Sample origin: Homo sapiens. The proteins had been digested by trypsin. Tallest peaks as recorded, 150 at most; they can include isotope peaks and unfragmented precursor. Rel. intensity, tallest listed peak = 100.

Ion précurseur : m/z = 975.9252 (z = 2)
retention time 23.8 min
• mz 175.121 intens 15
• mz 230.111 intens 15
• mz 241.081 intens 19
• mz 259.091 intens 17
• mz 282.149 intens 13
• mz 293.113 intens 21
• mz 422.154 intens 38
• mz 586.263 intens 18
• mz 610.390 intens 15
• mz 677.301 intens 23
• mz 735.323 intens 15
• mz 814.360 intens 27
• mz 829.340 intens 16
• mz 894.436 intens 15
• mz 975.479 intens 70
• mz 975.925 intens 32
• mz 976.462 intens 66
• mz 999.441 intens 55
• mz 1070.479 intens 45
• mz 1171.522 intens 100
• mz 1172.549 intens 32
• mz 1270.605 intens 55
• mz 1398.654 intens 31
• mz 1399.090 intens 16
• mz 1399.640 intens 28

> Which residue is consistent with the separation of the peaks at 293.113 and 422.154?
The gap is 129.041, which matches glutamate (E), residue mass 129.043.

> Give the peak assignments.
[(175.121, "y1"), (230.111, "internal TAG"), (241.081, "internal EE-H2O"), (259.091, "internal EE"), (293.113, "b2"), (422.154, "b3"), (586.263, "y10++"), (677.301, "y5"), (814.360, "y6"), (975.925, "p++"), (999.441, "y8"), (1070.479, "y9"), (1171.522, "y10"), (1270.605, "y11"), (1398.654, "y12")]

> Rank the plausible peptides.
YEEMQVTAGQHC(cam)DNLR
Reliability: confident

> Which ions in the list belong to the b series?
b2 and b3.

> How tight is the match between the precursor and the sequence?
The deviation from the calculated m/z of 975.9253 is -0.1 ppm.

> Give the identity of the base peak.
m/z 1171.522 is assigned as y10, that is, the last 10 residues (TAGQHCDNLR), charge 1+.

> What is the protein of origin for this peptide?
Keratin, type II cuticular Hb4 (KRT84, Q9NSB2), residues 360 to 375.